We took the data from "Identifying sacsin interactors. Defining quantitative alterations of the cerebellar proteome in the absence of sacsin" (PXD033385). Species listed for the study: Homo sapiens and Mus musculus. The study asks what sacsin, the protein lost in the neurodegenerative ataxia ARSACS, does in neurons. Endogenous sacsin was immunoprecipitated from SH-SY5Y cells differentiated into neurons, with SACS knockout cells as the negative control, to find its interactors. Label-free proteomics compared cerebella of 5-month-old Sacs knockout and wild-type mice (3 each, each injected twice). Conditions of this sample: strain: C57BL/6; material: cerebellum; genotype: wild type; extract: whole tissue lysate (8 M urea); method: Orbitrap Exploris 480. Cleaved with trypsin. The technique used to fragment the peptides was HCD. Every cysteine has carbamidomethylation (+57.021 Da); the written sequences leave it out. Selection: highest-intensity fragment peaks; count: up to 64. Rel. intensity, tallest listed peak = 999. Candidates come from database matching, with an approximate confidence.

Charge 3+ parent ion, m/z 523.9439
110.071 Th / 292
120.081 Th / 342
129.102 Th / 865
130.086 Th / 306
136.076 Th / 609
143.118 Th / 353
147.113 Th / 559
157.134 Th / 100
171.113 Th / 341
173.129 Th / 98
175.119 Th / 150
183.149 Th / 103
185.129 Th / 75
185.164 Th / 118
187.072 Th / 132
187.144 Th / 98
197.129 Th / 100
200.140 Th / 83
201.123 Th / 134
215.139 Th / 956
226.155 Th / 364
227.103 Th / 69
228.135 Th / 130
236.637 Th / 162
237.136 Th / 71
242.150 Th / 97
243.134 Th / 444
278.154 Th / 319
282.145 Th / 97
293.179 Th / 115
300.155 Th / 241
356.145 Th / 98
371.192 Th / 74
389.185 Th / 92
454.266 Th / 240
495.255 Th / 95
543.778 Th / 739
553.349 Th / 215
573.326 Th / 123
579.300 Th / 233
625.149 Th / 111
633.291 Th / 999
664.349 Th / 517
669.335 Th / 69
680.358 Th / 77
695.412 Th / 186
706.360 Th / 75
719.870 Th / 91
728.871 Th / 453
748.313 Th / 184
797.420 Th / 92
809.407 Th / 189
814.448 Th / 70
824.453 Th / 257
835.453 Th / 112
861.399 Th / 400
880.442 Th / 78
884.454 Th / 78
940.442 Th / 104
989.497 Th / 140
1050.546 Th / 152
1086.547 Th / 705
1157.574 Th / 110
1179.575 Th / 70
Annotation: y1 at 147.113; y2 at 278.154; y5 at 633.291; y6 at 748.313; y7 at 861.399; y8 at 989.497; y8 2+ at 495.255; y9 at 1086.547; y9 2+ at 543.778; y10 2+ at 579.300; y12 2+ at 664.349; y13 2+ at 728.871; b2 at 243.134; b3 at 300.155; y1-H2O at 129.102; y1-NH3 at 130.086; y3-H2O at 389.185; y13-H2O 2+ at 719.870; b3-H2O at 282.145; a2 at 215.139; internal GL-CO at 143.118; internal LA-CO at 157.134; internal GL at 171.113; internal LA at 185.129; internal EG at 187.072; internal PK at 226.155; internal PE at 227.103; internal GLA at 242.150; internal PEE at 356.145; internal EGLA at 371.192; internal PKLD at 454.266; internal PKLDPE at 680.358
Hits:
1. IEGLAPKLDPEEMK: high
Modified residues: none; Calculated monoisotopic mass: 1568.8120 Da; Error: -1.4 ppm; Measured neutral mass: 1568.810 Da